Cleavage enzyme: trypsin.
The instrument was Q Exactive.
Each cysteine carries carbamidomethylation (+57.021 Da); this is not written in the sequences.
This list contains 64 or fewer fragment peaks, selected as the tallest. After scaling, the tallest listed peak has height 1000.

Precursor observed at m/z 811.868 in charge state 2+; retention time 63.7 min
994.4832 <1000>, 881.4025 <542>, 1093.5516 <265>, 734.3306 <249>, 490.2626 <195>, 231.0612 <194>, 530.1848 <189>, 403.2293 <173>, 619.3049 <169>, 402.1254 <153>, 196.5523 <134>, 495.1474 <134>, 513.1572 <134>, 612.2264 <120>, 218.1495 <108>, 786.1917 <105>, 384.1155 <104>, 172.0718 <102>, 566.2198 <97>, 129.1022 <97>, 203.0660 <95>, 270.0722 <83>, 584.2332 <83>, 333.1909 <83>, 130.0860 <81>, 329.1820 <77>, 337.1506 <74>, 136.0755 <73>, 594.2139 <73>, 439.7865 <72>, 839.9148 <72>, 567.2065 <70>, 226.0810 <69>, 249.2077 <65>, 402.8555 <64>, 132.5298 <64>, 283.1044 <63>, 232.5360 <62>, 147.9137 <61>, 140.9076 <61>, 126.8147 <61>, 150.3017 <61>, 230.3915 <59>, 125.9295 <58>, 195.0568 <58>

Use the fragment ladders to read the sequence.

Precursor at m/z 811.868 and 2+, hence neutral mass 1621.721 Da.

Stepping through the y ions from the C-terminus, beginning from water plus a proton (19.018):
y2 218.1495: +199.1317 = a mass that would fit A + K
y4 403.2293: +185.0798 = a mass that would fit A + N, or G + Q
y5 490.2626: +87.0333 = S
y6 619.3049: +129.0423 = E
y7 734.3306: +115.0257 = D
y8 881.4025: +147.0719 = F
y9 994.4832: +113.0807 = L/I
y10 1093.5516: +99.0684 = V
Between the last y ion and the whole peptide (MH+): 529.18 = an unassigned stretch

b series from the N-terminal end, starting value H+ (1.007):
b2 231.0612: +230.0539 = a mass that would fit D + D
b4 402.1254: +171.0642 = a mass that would fit G + N
b5 530.1848: +128.0594 = Q

Sequence with mass gaps: <230.0539><171.0642>QVLFDES<185.0798><199.1317>. I and L are not distinguished.

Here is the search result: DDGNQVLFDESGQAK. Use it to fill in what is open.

- DD: calculated 230.054, observed 230.0539
- GN: calculated 171.064, observed 171.0642
- GQ: calculated 185.080, observed 185.0798
- AK: calculated 199.132, observed 199.1317
Its calculated mass is 1621.722 Da, and the precursor gives 1621.721.

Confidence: 0.99
Matched peaks:
994.48  y9
881.40  y8
1093.55  y10
734.33  y7
490.26  y5
231.06  b2
530.18  b5
403.23  y4
619.30  y6
402.13  b4
513.16  b5-NH3
612.23  b6-NH3
218.15  y2
384.12  b4-H2O
172.07  GN internal
129.10  y1-H2O
203.07  a2
270.07  b3-H2O
130.09  y1-NH3
329.18  y3-NH3